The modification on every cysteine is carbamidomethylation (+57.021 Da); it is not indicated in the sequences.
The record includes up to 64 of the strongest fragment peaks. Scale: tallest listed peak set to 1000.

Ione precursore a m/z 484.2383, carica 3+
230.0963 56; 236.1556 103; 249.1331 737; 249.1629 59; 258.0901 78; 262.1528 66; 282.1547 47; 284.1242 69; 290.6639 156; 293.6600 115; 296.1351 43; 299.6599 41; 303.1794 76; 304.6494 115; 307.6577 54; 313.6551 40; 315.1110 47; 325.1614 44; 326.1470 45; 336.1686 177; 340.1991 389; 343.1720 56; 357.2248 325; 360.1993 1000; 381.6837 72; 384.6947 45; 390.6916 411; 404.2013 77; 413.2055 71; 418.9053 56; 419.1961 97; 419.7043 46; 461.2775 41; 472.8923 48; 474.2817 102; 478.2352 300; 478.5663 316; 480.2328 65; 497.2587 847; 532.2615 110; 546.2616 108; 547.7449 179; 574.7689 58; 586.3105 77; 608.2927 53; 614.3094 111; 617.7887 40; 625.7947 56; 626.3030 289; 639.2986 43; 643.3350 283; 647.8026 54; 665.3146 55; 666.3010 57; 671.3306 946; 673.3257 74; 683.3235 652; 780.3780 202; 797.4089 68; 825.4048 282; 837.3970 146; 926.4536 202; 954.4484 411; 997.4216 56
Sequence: K(+72.02)RPCGPGEHGQR (medium)
Neutral mass: 1449.693 Da
What each peak is: 230.0963 -> int. PC-CO; 249.1331 -> y4(2+); 258.0901 -> int. PC; 284.1242 -> int. PGE; 303.1794 -> y2; 304.6494 -> y5-H2O(2+); 307.6577 -> b4(2+); 313.6551 -> y5(2+); 315.1110 -> int. PCG; 336.1686 -> b5(2+); 340.1991 -> b2-NH3; 343.1720 -> y3-NH3; 357.2248 -> b2; 360.1993 -> y3; 381.6837 -> y7-H2O(2+); 384.6947 -> b6(2+); 390.6916 -> y7(2+); 404.2013 -> b7-H2O(2+); 413.2055 -> b7(2+); 478.2352 -> precursor-H2O(3+); 478.5663 -> precursor-NH3(3+); 480.2328 -> y4-NH3; 497.2587 -> y4; 546.2616 -> b9(2+); 547.7449 -> y10(2+); 574.7689 -> b10(2+); 586.3105 -> a4; 608.2927 -> y5-H2O; 614.3094 -> b4; 625.7947 -> y11(2+); 626.3030 -> y5; 643.3350 -> a5; 665.3146 -> y6-H2O; 666.3010 -> y6-NH3; 671.3306 -> b5; 683.3235 -> y6; 780.3780 -> y7; 797.4089 -> a7; 825.4048 -> b7; 837.3970 -> y8; 926.4536 -> a8; 954.4484 -> b8; 997.4216 -> y9

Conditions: Source species: Homo sapiens. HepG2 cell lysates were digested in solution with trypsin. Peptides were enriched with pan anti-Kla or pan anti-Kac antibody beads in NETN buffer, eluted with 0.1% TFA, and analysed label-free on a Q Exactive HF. Recorded for this sample: strain: HepG2; material: cells; health: hepatoblastoma; genotype: SIRT1 knockout; extract: lysine lactylation peptide enrichment (pan anti-Kla). Digested with trypsin. Spectra were recorded on Q Exactive HF using HCD fragmentation.